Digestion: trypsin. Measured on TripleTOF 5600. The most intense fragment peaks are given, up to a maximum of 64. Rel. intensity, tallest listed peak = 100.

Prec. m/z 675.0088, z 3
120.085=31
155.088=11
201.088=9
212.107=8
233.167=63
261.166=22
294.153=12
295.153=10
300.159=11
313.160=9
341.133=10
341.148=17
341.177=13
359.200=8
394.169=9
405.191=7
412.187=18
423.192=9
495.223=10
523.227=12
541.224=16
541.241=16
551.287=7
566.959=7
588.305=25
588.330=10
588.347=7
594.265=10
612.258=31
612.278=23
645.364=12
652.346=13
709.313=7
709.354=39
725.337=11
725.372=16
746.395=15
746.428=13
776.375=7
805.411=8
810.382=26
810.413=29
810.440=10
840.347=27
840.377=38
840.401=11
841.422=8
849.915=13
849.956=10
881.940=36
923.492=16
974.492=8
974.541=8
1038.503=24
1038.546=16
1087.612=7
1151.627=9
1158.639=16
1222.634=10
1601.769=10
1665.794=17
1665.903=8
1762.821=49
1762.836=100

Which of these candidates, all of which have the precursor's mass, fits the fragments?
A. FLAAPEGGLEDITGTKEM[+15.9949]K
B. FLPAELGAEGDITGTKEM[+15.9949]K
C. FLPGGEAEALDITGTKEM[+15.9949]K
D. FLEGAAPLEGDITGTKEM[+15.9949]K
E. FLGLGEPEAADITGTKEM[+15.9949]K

Option: C; peptide: FLPGGEAEALDITGTKEM[+15.9949]K. Matched b and y ion counts: 12 for A, 13 for B, 16 for C, 12 for D and 12 for E.

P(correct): 99%
Fragment assignments: {"y17+": 1762.836, "a2+": 233.167, "y6+": 709.354, "y17++": 881.940, "a1+": 120.085, "y7+": 810.413, "y9+": 1038.503, "b2+": 261.166, "internal PGGEA": 412.187, "y16+": 1665.794, "internal PGGE": 341.148, "y11-CH4SO+": 1158.639, "y8+": 923.492, "internal PGGEAE": 541.224, "y5+": 652.346, "y2+": 294.153, "y6-CH4SO+": 645.364, "internal ALD": 300.159, "y5-CH4SO+": 588.330, "y11+": 1222.634, "y3+": 423.192, "y10+": 1151.627, "internal EA": 201.088, "y3++": 212.107, "y3-CH4SO+": 359.200, "y3-H2O+": 405.191, "y4+": 551.287, "y10-CH4SO+": 1087.612, "y14++": 776.375}